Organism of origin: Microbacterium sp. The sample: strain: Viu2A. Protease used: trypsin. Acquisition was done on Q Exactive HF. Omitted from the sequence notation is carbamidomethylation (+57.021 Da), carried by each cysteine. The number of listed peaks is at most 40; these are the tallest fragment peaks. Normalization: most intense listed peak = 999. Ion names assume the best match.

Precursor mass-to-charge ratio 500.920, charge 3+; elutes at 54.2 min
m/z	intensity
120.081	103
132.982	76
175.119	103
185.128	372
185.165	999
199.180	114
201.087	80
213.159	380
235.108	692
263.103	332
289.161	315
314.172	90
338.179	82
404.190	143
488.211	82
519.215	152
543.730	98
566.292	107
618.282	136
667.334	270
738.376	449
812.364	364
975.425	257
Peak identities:
- 175.119: y1 +R
- 289.161: y3 +GG
- 404.190: y4 +D
- 519.215: y5 +D
- 618.282: y6 +V
- 812.364: y8 +GH
- 975.425: y9 +Y
- 213.159: b2 +VL
- 543.730: y10-H2O++
- 185.165: a2
- 185.128: internal LA
- 201.087: internal AE
- 314.172: internal LAE
Interpretation: VLLAEYGHVDDGGR
Match confidence: 99%
Alternative assignments: none found
Modifications: none | Bond coverage: 8 of 13 | Source protein: Nucleotidyltransferase (NMQ05_03180, A0ACD4B7N9) | Precursor neutral mass: 1499.738 Da